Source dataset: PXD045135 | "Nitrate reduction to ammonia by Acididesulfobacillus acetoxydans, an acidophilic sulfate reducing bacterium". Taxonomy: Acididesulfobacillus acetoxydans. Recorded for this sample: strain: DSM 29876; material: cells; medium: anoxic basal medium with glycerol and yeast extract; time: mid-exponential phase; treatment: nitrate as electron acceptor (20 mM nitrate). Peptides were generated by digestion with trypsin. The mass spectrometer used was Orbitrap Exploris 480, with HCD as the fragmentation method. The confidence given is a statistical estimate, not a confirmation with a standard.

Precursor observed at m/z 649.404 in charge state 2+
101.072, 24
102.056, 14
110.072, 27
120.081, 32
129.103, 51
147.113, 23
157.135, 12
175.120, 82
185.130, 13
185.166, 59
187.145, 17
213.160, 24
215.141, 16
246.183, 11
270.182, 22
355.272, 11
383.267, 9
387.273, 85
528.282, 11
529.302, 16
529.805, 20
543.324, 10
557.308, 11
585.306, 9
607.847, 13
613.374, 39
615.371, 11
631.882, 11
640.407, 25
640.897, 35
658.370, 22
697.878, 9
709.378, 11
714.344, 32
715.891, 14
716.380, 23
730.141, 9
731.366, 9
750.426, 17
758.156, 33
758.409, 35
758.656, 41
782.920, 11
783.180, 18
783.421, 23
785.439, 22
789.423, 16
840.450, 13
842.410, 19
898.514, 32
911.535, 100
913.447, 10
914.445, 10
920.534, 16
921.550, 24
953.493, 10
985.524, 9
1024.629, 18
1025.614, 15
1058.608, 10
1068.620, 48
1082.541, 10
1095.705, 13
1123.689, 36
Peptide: LVGIISRGDIVR (99%)
Formula: C57H104N18O16
Calculated monoisotopic mass: 1296.7878 Da
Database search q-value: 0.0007
Source protein: CBS domain protein (DEACI_0293, A0A8S0XUR8)
Taxon: Acididesulfobacillus acetoxydans
Precursor neutral mass: 1296.793 Da
Residues whose order the peaks leave open: L1-V2, I5-D9, I10-V11
Labelled peaks:
| m/z | ion |
|---|---|
| 911.535 | b9 |
| 387.273 | y3 |
| 175.120 | y1 |
| 185.166 | a2 |
| 1068.620 | y10-NH3 |
| 1123.689 | b11 |
| 640.897 | prec-NH3++ |
| 898.514 | y8-NH3 |
| 213.160 | b2 |
| 270.182 | b3 |
| 355.272 | a4 |
| 543.324 | y10++ |
| 383.267 | b4 |
Another precursor seems to contribute: IREEGEQATFDTGVHGLHPELVR (4+), giving b4 528.282, y5 613.374, b6 714.344, y6 750.426, b7 842.410, b8 913.447, y8 920.534